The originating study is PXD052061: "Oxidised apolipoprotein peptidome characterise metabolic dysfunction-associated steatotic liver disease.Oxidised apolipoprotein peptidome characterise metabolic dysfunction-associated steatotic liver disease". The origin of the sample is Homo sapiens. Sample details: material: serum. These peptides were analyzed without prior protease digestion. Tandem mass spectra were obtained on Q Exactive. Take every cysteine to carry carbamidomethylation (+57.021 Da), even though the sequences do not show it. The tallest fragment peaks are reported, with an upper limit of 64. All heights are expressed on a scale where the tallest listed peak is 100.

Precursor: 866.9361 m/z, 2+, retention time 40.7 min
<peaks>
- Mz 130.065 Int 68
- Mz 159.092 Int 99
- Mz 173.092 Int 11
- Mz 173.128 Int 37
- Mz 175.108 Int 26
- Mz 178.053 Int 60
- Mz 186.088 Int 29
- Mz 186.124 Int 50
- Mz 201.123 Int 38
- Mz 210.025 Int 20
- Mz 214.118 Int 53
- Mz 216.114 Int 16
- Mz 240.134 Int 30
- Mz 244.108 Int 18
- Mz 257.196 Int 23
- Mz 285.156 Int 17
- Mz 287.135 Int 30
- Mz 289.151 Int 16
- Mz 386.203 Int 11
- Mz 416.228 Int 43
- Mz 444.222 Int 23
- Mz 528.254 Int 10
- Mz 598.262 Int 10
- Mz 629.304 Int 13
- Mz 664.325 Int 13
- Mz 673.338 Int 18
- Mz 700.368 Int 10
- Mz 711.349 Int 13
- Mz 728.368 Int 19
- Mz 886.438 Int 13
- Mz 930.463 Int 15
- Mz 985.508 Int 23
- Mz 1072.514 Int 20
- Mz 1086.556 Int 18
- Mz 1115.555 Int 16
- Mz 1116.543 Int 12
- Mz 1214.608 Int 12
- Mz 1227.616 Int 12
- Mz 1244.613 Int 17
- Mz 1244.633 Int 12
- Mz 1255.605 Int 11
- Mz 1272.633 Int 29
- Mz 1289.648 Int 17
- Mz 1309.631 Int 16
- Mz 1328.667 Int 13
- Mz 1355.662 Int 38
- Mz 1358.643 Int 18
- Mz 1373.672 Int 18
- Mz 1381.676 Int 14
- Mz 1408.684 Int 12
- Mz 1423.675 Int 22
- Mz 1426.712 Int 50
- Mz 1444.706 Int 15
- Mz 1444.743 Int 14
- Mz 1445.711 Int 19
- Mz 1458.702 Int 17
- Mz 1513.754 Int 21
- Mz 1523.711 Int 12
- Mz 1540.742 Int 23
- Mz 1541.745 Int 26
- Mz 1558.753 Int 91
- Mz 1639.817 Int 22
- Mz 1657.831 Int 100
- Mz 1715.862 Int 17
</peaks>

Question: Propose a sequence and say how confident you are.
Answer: VTGWGNLKETWTANVG
Est. probability: 99%

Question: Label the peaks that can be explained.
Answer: 159.092 = imm W, 173.092 = int TA, 173.128 = a2+, 175.108 = y2+, 186.088 = int AN, 186.124 = int NV-CO, 201.123 = b2+, 214.118 = int NV, 216.114 = int GW-CO, 240.134 = b3-H2O+, 244.108 = int GW, 285.156 = int GNL, 287.135 = int TAN, 289.151 = y3+, 386.203 = int TANV, 416.228 = a4+, 444.222 = b4+, 598.262 = b6-NH3+, 629.304 = y6-H2O+, 711.349 = b7-NH3+, 728.368 = b7+, 985.508 = b9+, 1086.556 = b10+, 1214.608 = y11-H2O+, 1244.633 = a11+, 1255.605 = b11-NH3+, 1272.633 = b11+, 1289.648 = y12+, 1355.662 = b12-H2O+, 1373.672 = b12+, 1426.712 = b13-H2O+, 1444.706 = b13+, 1445.711 = b13+ M+1, 1458.702 = y13-NH3+, 1540.742 = b14-H2O+, 1541.745 = b14-NH3+, 1558.753 = b14+, 1639.817 = b15-H2O+, 1657.831 = b15+

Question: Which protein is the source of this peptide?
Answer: Prothrombin (F2, P00734), residues 501 to 516.

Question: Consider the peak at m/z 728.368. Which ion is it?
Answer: The peak at m/z 728.368 belongs to b7+, i.e. the first 7 residues (VTGWGNL), charge 1+.